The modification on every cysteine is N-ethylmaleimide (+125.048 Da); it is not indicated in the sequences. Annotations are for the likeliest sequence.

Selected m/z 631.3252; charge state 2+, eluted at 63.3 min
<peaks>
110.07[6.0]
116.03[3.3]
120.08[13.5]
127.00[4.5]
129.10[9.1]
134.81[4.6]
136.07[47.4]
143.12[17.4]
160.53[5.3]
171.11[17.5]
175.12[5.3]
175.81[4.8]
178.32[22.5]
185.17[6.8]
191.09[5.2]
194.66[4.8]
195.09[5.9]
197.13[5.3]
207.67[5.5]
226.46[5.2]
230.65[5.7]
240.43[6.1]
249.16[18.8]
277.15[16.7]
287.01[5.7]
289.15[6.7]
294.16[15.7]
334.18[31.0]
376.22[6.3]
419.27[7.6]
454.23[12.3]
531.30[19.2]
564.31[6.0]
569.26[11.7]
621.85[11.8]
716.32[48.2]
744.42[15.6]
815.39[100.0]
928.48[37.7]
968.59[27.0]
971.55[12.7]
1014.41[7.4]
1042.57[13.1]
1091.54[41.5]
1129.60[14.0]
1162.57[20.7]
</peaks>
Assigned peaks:
454.23 → y4
569.26 → y5
716.32 → y6
815.39 → y7
928.48 → y8
1091.54 → y9
1162.57 → y10
171.11 → b2
334.18 → b3
129.10 → y1-18
143.12 → a2
249.16 → int. YI-28
277.15 → int. YI
376.22 → int. YIV
120.08 → immonium F
136.07 → immonium Y
Putative IDs:
* VAYIVFDSYGK | 0.99
Modifications: none
Molecular formula: C61H88N12O17
Mass error: -2.5 ppm
Matched intensity: 63%
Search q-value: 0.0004
Measured neutral mass: 1260.636 Da
Order taken from the database: S8-K11

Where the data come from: The study covers Yarrowia lipolytica and Rhodotorula toruloides. Sample details: strain: IFO0880; material: cells; method: label-free data-dependent acquisition, Orbitrap Fusion Lumos. Proteins were proteolysed with trypsin. Fragmented by HCD.